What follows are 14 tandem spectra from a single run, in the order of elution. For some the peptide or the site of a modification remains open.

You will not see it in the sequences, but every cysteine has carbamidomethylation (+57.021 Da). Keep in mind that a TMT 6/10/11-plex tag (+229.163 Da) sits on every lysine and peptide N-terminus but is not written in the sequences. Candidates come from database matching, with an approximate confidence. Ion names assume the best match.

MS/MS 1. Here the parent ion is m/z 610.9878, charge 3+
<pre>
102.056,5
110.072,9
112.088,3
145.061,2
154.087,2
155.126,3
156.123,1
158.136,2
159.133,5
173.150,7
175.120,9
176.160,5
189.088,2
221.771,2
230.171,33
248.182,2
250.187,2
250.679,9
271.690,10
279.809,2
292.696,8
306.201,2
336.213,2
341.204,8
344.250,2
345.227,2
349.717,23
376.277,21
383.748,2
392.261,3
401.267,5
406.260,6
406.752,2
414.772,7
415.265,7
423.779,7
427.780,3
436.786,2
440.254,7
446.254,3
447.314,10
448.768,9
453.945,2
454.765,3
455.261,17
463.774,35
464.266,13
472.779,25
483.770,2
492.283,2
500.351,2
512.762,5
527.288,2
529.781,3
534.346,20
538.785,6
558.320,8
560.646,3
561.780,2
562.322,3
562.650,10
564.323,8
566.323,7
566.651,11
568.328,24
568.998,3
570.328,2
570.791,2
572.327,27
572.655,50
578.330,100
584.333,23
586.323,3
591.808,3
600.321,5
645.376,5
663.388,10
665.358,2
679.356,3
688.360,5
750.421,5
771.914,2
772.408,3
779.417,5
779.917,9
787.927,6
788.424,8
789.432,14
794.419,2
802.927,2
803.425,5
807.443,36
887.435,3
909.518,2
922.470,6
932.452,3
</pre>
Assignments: y(1) 376.277; y(2) 447.314; y(3) 534.346; y(4) 663.388; y(5) 750.421; y(6) 807.443; y(7) 922.470; b(2)++ 271.690; b(6)++ 512.762; y(4)-H2O 645.376; y(6)-H2O 789.432; b(3)-H3PO4++ 306.201; b(4)-H3PO4++ 349.717; b(5)-H3PO4++ 406.260; b(6)-H3PO4++ 463.774; b(7)-H3PO4++ 492.283; b(9)-H3PO4++ 600.321; b(11)-H3PO4++ 679.356; precursor-H3PO4+++ 578.330; E immonium 102.056; R-NH3 immonium 112.088; tag ion 230.171
Possible identities:
1) RRS[Phospho]SLDGSESAK - 80%
2) RRSS[Phospho]LDGSESAK - 15%
Positional isomers that this scan does not fully resolve.
Observed mass: 1829.942 Da

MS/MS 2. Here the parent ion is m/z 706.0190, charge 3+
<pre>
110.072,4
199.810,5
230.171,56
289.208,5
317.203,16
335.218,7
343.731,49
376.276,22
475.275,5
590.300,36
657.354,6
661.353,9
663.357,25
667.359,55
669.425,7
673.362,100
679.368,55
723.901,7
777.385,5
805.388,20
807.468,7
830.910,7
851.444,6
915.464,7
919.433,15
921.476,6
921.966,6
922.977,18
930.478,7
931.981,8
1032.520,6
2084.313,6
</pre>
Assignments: y(1) 376.276; y(4)++ 343.731; b(1) 317.203; b(3) 475.275; b(4) 590.300; b(6) 805.388; b(7) 919.433; b(8) 1032.520; y(4)-NH3 669.425; y(4)-NH3++ 335.218; y(15)-H3PO4++ 851.444; a(1) 289.208; precursor-H3PO4+++ 673.362; tag ion 230.171
Possible identities:
1) STGDSQNLGSSS[Phospho]PGRK - 70%
2) STGDSQNLGSS[Phospho]SPGRK - 15%
3) STGDSQNLGS[Phospho]SSPGRK - 15%
Positional isomers that this scan does not fully resolve.
Observed mass: 2115.035 Da

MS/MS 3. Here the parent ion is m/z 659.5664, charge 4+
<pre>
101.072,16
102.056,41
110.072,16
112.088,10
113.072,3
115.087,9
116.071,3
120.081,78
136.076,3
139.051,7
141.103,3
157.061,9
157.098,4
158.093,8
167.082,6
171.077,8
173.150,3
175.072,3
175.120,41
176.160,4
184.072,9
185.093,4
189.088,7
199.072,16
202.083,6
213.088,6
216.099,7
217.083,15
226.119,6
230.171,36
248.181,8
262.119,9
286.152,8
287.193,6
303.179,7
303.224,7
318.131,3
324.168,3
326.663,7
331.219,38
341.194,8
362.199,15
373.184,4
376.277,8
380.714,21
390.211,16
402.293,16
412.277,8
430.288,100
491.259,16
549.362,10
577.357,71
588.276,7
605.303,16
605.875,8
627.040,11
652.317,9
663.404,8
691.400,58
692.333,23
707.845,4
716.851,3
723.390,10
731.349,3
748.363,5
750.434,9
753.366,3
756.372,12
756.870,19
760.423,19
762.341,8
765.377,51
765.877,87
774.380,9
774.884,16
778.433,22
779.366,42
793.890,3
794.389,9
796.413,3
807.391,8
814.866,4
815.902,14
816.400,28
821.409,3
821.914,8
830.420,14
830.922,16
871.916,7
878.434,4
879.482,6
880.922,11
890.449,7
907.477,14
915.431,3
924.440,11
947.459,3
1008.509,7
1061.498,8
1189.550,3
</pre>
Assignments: y(1) 175.120; y(2) 303.179; y(3) 390.211; y(4) 491.259; y(5) 605.303; y(6) 692.333; y(7) 779.366; y(8) 878.434; b(1) 331.219; b(2) 430.288; b(3) 577.357; b(4) 691.400; b(5) 778.433; b(6) 907.477; y(1)-NH3 158.093; y(2)-NH3 286.152; y(3)-NH3 373.184; y(5)-NH3 588.276; y(7)-NH3 762.341; y(9)-H3PO4 947.459; y(10)-H3PO4 1061.498; y(11)-H3PO4 1189.550; y(13)-H3PO4++ 716.851; y(14)-H3PO4++ 765.377; y(15)-H3PO4++ 815.902; b(2)-H2O 412.277; b(5)-H2O 760.423; b(6)-NH3 890.449; b(13)-H3PO4++ 830.420; a(1) 303.224; a(2) 402.293; a(3) 549.362; a(4) 663.404; a(5) 750.434; a(6) 879.482; int. SS-H2O 157.061; int. PS-CO 157.098; int. PS-H2O 167.082; int. TS-H2O 171.077; int. SS 175.072; int. NS-H2O 184.072; int. PS 185.093; int. TS 189.088; int. SE-H2O 199.072; int. NS 202.083; int. NT 216.099; int. SE 217.083; int. FN 262.119; int. SET 318.131; int. PSR 341.194; Q immonium 101.072; E immonium 102.056; R-NH3 immonium 112.088; F immonium 120.081; tag ion 230.171; y(14)-H3PO4++ isotope 765.877; b(13)-H3PO4++ isotope 830.922
Possible identities:
1) TVFNSETPSRQNS[Phospho]VSSNTSQR - 90%
2) TVFNSETPS[Phospho]RQNSVSSNTSQR - 10%
Positional isomers that this scan does not fully resolve.
Modifications: phosphorylation on S13
Observed mass: 2634.236 Da

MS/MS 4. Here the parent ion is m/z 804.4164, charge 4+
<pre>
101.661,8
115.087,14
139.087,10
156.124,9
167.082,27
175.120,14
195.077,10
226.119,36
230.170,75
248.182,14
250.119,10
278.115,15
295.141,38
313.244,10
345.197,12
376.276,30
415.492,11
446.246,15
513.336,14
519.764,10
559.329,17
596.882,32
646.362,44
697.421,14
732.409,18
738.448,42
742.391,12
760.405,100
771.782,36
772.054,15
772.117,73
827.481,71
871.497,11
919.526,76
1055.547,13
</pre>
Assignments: y(1) 376.276; y(2) 513.336; y(4) 738.448; y(6)++ 596.882; y(8)++ 697.421; y(10)++ 827.481; y(12)++ 919.526; b(1) 345.197; b(2) 446.246; b(3) 559.329; b(4) 646.362; b(5) 760.405; b(5)-H2O 742.391; a(5) 732.409; int. PQ 226.119; int. YN-CO 250.119; int. YN 278.115; tag ion 230.170
Possible identities:
1) DTLSNPQS[Phospho]PQPSPYNSPKPQHK - 95%
2) DTLSNPQSPQPS[Phospho]PYNSPKPQHK - 5%
Positional isomers that this scan does not fully resolve.
Modifications: phosphorylation on S8
Observed mass: 3213.636 Da

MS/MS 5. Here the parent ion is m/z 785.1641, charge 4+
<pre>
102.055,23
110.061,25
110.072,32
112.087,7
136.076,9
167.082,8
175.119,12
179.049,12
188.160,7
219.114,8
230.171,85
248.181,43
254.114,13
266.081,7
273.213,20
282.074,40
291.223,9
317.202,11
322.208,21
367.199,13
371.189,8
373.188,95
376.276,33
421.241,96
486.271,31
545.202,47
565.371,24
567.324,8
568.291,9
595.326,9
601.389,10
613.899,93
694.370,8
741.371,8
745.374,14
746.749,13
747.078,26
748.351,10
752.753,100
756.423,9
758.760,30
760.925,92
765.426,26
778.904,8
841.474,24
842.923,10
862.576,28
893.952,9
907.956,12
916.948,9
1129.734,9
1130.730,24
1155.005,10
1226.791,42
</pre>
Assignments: y(1) 376.276; y(3) 862.576; y(6) 1129.734; y(6)++ 565.371; y(7) 1226.791; y(7)++ 613.899; b(4)++ 322.208; b(8)++ 568.291; b(6)-H3PO4 841.474; b(6)-H3PO4++ 421.241; b(14)-H3PO4++ 778.904; b(15)-H3PO4++ 842.923; E immonium 102.055; R-NH3 immonium 112.087; tag ion 230.171
Possible identities:
1) VSARES[Phospho]PVSSSSGNQEPPAVKEK - 90%
Modifications: phosphorylation on S6
Observed mass: 3136.627 Da

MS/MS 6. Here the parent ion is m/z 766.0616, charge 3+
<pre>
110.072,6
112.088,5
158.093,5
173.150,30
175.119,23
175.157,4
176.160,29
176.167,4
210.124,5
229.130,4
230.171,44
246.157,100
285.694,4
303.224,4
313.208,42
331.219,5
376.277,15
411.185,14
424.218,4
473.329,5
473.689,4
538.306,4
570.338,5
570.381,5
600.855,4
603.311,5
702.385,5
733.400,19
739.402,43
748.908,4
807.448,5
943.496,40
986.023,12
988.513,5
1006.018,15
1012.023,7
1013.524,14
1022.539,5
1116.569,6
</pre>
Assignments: y(1) 175.119; y(2) 246.157; y(5) 603.311; y(6) 702.385; y(9) 988.513; y(10) 1116.569; y(15)++ 943.496; b(1) 411.185; y(1)-NH3 158.093; y(2)-NH3 229.130; b(10)-H3PO4++ 748.908; precursor-H3PO4+++ 733.400; R-NH3 immonium 112.088; tag ion 230.171
Possible identities:
1) T[Phospho]PEEGKQSQAVIEDAR - 90%
Modifications: phosphorylation on T1
Observed mass: 2295.163 Da

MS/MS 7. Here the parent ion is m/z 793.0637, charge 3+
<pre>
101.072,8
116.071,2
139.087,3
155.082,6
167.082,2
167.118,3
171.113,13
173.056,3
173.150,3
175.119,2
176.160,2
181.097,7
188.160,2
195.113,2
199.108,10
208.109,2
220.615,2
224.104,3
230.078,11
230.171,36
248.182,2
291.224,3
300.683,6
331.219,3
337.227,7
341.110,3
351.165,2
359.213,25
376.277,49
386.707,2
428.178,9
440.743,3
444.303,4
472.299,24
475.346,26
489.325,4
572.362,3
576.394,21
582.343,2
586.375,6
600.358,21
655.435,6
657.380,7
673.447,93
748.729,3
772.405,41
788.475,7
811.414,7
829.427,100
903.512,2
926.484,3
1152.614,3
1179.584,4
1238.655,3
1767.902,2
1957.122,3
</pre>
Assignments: y(1) 376.277; y(2) 475.346; y(3) 576.394; y(4) 673.447; y(4)++ 337.227; y(5) 788.475; b(1) 359.213; b(2) 472.299; b(3) 600.358; b(4) 657.380; b(5) 772.405; b(6) 829.427; b(7) 926.484; y(4)-H2O 655.435; b(3)-H2O 582.343; b(6)-H2O 811.414; b(10)-H3PO4 1179.584; a(1) 331.219; a(2) 444.303; a(3) 572.362; int. GP 155.082; int. PP-CO 167.118; int. PT-CO 171.113; int. GD 173.056; int. PT-H2O 181.097; int. PP 195.113; int. PT 199.108; int. ND 230.078; int. PTND 428.178; Q immonium 101.072; tag ion 230.171
Possible identities:
1) ELQGDGPPSS[Phospho]PTNDPTVK - 70%
2) ELQGDGPPS[Phospho]SPTNDPTVK - 15%
3) ELQGDGPPSSPT[Phospho]NDPTVK - 10%
Positional isomers that this scan does not fully resolve.
Observed mass: 2376.169 Da

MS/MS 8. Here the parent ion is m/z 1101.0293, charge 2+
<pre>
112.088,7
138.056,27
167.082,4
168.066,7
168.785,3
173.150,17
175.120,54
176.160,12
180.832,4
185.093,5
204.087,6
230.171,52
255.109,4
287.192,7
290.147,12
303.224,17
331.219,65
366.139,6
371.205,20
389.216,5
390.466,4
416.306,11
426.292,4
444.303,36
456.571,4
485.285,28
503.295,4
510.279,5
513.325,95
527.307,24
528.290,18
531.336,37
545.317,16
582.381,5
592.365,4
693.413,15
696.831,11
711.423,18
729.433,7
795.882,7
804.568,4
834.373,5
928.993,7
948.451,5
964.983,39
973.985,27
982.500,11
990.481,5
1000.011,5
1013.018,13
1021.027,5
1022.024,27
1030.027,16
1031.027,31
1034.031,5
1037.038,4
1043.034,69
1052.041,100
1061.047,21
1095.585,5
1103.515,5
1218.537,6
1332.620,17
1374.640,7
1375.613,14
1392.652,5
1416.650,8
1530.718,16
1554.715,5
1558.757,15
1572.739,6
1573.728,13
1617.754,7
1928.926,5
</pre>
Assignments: y(1) 175.120; y(2) 290.147; y(4) 545.317; y(12) 1392.652; y(12)++ 696.831; y(14)++ 795.882; b(1) 331.219; b(2) 444.303; y(4)-H2O 527.307; y(4)-NH3 528.290; y(8)-H2O 990.481; y(12)-H2O 1374.640; y(14)-H2O 1572.739; y(14)-NH3 1573.728; b(2)-H2O 426.292; b(3)-H3PO4 513.325; b(5)-H3PO4 711.423; b(9)-H3PO4 1095.585; b(13)-H3PO4 1558.757; b(16)-H3PO4++ 964.983; a(1) 303.224; a(2) 416.306; precursor-H3PO4++ 1052.041; int. PS-H2O 167.082; int. PS 185.093; int. DVR 371.205; R-NH3 immonium 112.088; tag ion 230.171
Possible identities:
1) TLS[Phospho]PTPSAEGYQDVRDR - 50%
2) TLSPT[Phospho]PSAEGYQDVRDR - 45%
Positional isomers that this scan does not fully resolve.
Observed mass: 2200.044 Da

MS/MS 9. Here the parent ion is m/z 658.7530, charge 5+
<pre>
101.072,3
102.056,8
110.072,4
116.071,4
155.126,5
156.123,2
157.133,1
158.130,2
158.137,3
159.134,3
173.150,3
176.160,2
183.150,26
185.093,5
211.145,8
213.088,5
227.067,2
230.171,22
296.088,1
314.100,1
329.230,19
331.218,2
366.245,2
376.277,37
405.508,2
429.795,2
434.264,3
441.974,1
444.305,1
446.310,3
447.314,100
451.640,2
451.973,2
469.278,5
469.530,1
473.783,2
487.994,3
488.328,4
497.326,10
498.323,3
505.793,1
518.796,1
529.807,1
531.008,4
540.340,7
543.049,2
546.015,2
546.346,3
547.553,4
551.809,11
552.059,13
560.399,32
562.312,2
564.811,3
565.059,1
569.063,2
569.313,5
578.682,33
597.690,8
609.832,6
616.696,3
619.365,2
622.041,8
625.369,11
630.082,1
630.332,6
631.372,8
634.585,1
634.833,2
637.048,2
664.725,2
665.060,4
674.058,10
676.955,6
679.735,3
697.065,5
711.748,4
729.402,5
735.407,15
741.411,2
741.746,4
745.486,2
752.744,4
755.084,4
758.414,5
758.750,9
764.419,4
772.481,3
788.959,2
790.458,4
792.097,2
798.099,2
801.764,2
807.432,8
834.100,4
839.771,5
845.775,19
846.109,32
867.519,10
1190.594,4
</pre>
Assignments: y(1) 376.277; y(2) 447.314; y(3) 560.399; y(4)++ 329.230; y(5) 772.481; b(1) 331.218; b(2) 444.305; b(4)++ 429.795; b(5)++ 498.323; b(6)++ 676.955; b(6)+++ 451.640; b(7)++ 745.486; b(7)+++ 497.326; b(8)+++ 540.340; b(9)++ 867.519; b(9)+++ 578.682; b(10)+++ 597.690; b(11)+++ 631.372; b(12)+++ 674.058; int. PL-CO 183.150; int. DP-CO 185.093; int. PL 211.145; int. DP 213.088; Q immonium 101.072; E immonium 102.056; H immonium 110.072; tag ion 230.171; b(6)+++ isotope 451.973
Possible identities:
1) TLKGHKHEDGTQS[Phospho]DSEDPLAK - 40%
2) TLKGHKHEDGT[Phospho]QSDSEDPLAK - 35%
3) TLKGHKHEDGTQSDS[Phospho]EDPLAK - 25%
Positional isomers that this scan does not fully resolve.
Observed mass: 3288.729 Da

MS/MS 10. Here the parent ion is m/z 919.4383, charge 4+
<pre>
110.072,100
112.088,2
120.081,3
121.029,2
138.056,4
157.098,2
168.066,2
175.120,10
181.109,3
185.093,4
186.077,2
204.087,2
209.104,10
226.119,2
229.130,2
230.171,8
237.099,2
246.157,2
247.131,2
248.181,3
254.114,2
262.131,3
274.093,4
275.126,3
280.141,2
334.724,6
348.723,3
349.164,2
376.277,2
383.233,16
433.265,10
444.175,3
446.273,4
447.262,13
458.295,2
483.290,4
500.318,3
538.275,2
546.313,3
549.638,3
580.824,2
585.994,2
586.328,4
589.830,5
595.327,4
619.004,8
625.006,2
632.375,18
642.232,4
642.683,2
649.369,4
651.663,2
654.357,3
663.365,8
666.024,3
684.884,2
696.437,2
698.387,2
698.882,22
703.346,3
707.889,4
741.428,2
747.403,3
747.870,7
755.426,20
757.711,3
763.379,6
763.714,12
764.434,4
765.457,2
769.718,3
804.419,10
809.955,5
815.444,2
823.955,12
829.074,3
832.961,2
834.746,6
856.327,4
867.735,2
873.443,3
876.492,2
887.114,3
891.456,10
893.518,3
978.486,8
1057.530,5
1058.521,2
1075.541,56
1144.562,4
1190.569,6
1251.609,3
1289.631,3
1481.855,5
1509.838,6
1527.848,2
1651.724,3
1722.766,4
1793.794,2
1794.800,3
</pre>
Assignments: y(1) 175.120; y(2) 246.157; y(4) 446.273; y(6) 632.375; y(7) 747.403; y(8) 804.419; y(9) 891.456; y(10) 978.486; y(11) 1075.541; y(11)++ 538.275; y(12) 1190.569; y(13) 1289.631; y(16) 1651.724; y(17) 1722.766; y(18) 1793.794; b(2) 500.318; b(4) 696.437; b(4)++ 348.723; b(11)++ 747.870; b(15)+++ 651.663; y(2)-NH3 229.130; y(9)-H2O 873.443; y(11)-H2O 1057.530; y(11)-NH3 1058.521; b(2)-NH3 483.290; b(5)-H3PO4 765.457; b(5)-H3PO4++ 383.233; b(6)-H3PO4 893.518; b(6)-H3PO4++ 447.262; b(8)-H3PO4++ 546.313; b(9)-H3PO4++ 589.830; b(10)-H3PO4++ 663.365; b(10)-H2O++ 703.346; b(11)-H3PO4++ 698.882; b(12)-H3PO4 1509.838; b(12)-H3PO4++ 755.426; b(13)-H3PO4++ 823.955; b(19)-H3PO4++ 1144.562; b(21)-H3PO4++ 1251.609; int. PS-CO 157.098; int. HA-CO 181.109; int. PS 185.093; int. HA 209.104; int. QP 226.119; int. HH-CO 247.131; int. HH 275.126; int. HAA 280.141; int. PSSGD 444.175; H immonium 110.072; R-NH3 immonium 112.088; F immonium 120.081; tag ion 230.171; y(18) isotope 1794.800
Possible identities:
1) NRPVS[Phospho]QPTSFALHHAASCDVDPSSGDSVSLAR - 99%
Modifications: phosphorylation on S5
Observed mass: 3673.724 Da

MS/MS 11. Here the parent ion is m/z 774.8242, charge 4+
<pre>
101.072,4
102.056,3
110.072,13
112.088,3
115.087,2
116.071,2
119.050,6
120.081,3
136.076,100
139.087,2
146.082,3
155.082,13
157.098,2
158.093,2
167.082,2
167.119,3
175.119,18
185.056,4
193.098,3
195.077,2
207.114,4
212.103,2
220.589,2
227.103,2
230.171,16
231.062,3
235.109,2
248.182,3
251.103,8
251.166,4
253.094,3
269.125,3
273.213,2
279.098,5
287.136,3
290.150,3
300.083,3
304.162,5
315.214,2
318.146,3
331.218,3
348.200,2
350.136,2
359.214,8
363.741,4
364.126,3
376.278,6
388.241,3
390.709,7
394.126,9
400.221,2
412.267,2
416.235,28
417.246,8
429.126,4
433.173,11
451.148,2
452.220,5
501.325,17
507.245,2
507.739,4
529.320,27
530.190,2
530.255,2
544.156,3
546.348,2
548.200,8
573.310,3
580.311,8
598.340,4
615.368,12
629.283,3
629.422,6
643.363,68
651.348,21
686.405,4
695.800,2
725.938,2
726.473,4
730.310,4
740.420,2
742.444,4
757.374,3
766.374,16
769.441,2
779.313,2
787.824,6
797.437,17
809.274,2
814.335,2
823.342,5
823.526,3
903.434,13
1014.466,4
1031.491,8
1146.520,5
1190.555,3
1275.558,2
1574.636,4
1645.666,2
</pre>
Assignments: y(1) 175.119; y(2) 304.162; y(3) 417.246; y(4) 580.311; y(5) 651.348; y(6) 766.374; y(7) 903.434; y(7)++ 452.220; y(8) 1031.491; y(9) 1146.520; y(10) 1275.558; y(11)++ 695.800; b(1) 359.214; b(2) 416.235; b(3) 529.320; b(4) 643.363; b(5) 740.420; b(6) 797.437; b(9) 1190.555; y(1)-NH3 158.093; y(2)-NH3 287.136; y(3)-NH3 400.221; y(8)-NH3 1014.466; y(8)-H2O++ 507.245; y(8)-NH3++ 507.739; y(10)-H2O++ 629.283; y(12)-H3PO4++ 730.310; y(13)-H3PO4 1574.636; y(13)-H3PO4++ 787.824; y(14)-H3PO4 1645.666; y(14)-H3PO4++ 823.342; a(1) 331.218; a(2) 388.241; a(3) 501.325; a(4) 615.368; a(6) 769.441; int. PG 155.082; int. YA-CO 207.114; int. NP 212.103; int. DD 231.062; int. YA 235.109; int. YD-CO 251.103; int. HD 253.094; int. NPG 269.125; int. YD 279.098; int. PGY 318.146; int. DYA 350.136; int. YDD 394.126; int. PGYD 433.173; int. GYDD 451.148; int. PGYDD 548.200; Q immonium 101.072; E immonium 102.056; H immonium 110.072; R-NH3 immonium 112.088; Y immonium 136.076; tag ion 230.171
Possible identities:
1) EGINPGYDDYADS[Phospho]DEDQHDAYLER - 99%
Modifications: phosphorylation on S13
Observed mass: 3095.268 Da

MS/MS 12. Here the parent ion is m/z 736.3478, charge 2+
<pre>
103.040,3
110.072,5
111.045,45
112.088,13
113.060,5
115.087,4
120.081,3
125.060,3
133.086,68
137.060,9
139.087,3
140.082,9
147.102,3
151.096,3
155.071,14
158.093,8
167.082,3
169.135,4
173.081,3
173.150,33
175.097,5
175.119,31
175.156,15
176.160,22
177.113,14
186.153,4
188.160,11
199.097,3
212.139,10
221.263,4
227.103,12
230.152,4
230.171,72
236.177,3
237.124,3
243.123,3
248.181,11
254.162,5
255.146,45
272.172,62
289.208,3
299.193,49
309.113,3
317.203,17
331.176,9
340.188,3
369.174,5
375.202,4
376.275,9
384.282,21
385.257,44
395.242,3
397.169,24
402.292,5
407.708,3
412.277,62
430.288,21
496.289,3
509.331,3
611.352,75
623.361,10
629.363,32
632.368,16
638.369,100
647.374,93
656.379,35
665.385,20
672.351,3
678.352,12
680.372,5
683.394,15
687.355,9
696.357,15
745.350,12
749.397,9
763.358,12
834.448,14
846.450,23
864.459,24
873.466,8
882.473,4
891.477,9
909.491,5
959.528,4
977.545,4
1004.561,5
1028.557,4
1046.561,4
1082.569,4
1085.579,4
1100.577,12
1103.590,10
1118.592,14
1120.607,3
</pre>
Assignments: y(1) 175.119; y(2) 272.172; y(3) 385.257; y(5) 611.352; b(1) 397.169; y(1)-NH3 158.093; y(2)-H2O 254.162; y(2)-NH3 255.146; y(4)-H2O 496.289; y(6)-H3PO4 680.372; y(8)-H3PO4 864.459; y(9)-H3PO4 977.545; b(2)-H3PO4 412.277; b(3)-H3PO4 509.331; b(5)-H3PO4 763.358; a(1) 369.174; precursor-H3PO4++ 687.355; int. PEL 340.188; R-NH3 immonium 112.088; tag ion 230.171
Possible identities:
1) S[Phospho]LPSS[Phospho]PELPR - 90%
2) S[Phospho]LPS[Phospho]SPELPR - 5%
Positional isomers that this scan does not fully resolve.
Modifications: phosphorylation on S1 and phosphorylation on S5
Observed mass: 1470.681 Da

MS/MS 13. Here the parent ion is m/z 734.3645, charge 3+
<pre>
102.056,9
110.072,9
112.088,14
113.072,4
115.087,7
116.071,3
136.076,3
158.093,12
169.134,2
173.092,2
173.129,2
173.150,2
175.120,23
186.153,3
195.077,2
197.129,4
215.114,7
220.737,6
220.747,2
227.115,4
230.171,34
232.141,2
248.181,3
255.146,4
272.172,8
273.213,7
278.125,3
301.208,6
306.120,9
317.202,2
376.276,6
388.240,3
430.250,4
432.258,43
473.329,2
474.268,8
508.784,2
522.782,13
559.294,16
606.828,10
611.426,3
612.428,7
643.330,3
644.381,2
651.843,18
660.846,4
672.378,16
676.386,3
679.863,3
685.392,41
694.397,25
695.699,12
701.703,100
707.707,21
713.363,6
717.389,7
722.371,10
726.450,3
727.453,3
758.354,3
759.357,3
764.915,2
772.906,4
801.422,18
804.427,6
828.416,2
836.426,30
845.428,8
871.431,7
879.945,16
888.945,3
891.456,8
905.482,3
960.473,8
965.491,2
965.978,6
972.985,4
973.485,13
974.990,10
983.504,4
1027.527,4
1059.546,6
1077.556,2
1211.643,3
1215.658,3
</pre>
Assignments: y(1) 175.120; y(2) 232.141; y(4) 432.258; y(7) 717.389; y(8) 804.427; y(9) 891.456; b(1) 301.208; b(2) 430.250; b(3) 559.294; b(4) 672.378; b(5) 801.422; b(7)++ 522.782; y(1)-NH3 158.093; y(2)-NH3 215.114; y(10)-H3PO4 960.473; y(11)-H3PO4 1059.546; y(12)-H3PO4 1215.658; y(13)-H3PO4++ 651.843; y(15)-H3PO4++ 772.906; b(7)-NH3 1027.527; b(9)-H3PO4++ 606.828; b(12)-H3PO4++ 722.371; b(14)-H3PO4++ 836.426; b(15)-H3PO4++ 879.945; a(1) 273.213; a(4) 644.381; precursor-H3PO4+++ 701.703; E immonium 102.056; R-NH3 immonium 112.088; tag ion 230.171
Possible identities:
1) AEELESRVS[Phospho]SSGLDSLGR - 98%
Modifications: phosphorylation on S9
Observed mass: 2200.072 Da

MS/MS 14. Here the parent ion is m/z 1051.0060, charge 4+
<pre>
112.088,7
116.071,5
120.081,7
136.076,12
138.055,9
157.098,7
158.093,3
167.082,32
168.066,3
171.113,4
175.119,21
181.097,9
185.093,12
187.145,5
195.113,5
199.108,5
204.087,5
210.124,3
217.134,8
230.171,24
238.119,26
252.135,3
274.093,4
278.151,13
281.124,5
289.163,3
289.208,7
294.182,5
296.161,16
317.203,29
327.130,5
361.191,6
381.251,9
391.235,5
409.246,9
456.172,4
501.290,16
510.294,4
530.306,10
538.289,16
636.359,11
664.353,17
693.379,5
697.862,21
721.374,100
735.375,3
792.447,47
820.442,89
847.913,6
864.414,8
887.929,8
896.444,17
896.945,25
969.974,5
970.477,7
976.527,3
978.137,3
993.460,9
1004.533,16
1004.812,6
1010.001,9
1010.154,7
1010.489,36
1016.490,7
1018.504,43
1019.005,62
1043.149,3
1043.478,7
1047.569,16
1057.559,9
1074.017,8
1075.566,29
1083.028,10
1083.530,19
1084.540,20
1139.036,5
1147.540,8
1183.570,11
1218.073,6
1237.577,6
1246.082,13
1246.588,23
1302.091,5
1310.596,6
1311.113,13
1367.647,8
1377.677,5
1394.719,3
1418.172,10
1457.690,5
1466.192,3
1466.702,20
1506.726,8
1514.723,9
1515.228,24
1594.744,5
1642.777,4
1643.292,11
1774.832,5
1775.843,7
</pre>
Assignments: y(1) 175.119; y(2) 289.163; y(4) 530.306; y(10) 1084.540; y(13) 1394.719; y(13)++ 697.862; y(17)++ 847.913; y(18)++ 896.444; y(19)++ 969.974; y(20)++ 1018.504; y(21)++ 1083.028; y(22)++ 1147.540; b(1) 317.203; b(3) 501.290; b(4) 664.353; b(5) 721.374; b(6) 820.442; b(8) 1004.533; b(9) 1075.566; y(1)-NH3 158.093; y(14)-NH3 1506.726; y(18)-NH3++ 887.929; y(21)-H2O++ 1074.017; y(22)-NH3++ 1139.036; y(25)-H3PO4++ 1246.082; y(29)-H3PO4++ 1466.192; y(30)-H3PO4++ 1514.723; b(9)-H2O 1057.559; a(1) 289.208; a(4) 636.359; a(5) 693.379; a(6) 792.447; a(8) 976.527; a(9) 1047.569; int. GV 157.098; int. PS-H2O 167.082; int. PT-CO 171.113; int. PT-H2O 181.097; int. PS 185.093; int. PP 195.113; int. PT 199.108; int. PGP 252.135; int. PPT-H2O 278.151; int. PPT 296.161; int. PPTL 409.246; int. PPTLE 538.289; R-NH3 immonium 112.088; F immonium 120.081; Y immonium 136.076; tag ion 230.171; y(18)++ isotope 896.945; y(19)++ isotope 970.477; y(20)++ isotope 1019.005; y(21)++ isotope 1083.530; y(25)-H3PO4++ isotope 1246.588; y(30)-H3PO4++ isotope 1515.228
Possible identities:
1) SPSYGVPSAPPTLEGS[Phospho]AEEPFPGGGEGPRPGPSSEQLNR - 85%
2) SPSYGVPSAPPT[Phospho]LEGSAEEPFPGGGEGPRPGPSSEQLNR - 10%
Positional isomers that this scan does not fully resolve.
Modifications: phosphorylation on S16
Observed mass: 4199.995 Da

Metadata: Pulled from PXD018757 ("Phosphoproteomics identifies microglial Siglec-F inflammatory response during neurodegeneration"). The sample analysed here came from Mus musculus. Experimental condition: method: TMT labelled, phosphopeptide enrichment, LC-MS/MS. Proteolysis was carried out with trypsin. Fragmentation | HCD.